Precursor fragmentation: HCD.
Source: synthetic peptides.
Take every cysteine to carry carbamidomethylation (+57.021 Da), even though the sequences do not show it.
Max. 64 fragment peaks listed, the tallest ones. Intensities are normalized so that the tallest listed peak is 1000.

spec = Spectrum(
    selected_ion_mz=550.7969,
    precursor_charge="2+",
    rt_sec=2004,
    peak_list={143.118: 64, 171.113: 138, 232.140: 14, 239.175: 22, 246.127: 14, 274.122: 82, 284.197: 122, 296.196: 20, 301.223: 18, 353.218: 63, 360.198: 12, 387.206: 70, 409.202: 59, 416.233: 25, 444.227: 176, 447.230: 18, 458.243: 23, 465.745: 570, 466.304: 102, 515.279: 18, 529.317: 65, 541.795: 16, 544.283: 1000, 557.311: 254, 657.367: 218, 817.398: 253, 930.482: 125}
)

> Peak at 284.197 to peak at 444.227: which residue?
The residue matching the gap of 160.030 is cysteine (C) with carbamidomethylation, residue mass 160.031.

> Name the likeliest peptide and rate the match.
AVLCIPSGAGR
Conf.: 99%

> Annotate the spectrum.
a(2)	143.118
b(2)	171.113
y(2)	232.140
internal-LC-CO	246.127
internal-LC	274.122
b(3)	284.197
y(4)	360.198
internal-LCI	387.206
y(8)++	409.202
a(4)	416.233
b(4)	444.227
y(5)	447.230
y(9)++	465.745
y(10)++	515.279
a(5)	529.317
parent-H2O++	541.795
y(6)	544.283
b(5)	557.311
y(7)	657.367
y(8)	817.398
y(9)	930.482

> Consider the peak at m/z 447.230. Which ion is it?
The peak at m/z 447.230 belongs to y(5), i.e. the last 5 residues (SGAGR), charge 1+.

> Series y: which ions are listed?
y2, y4, y5, y6, y7, y8, y9 and y10.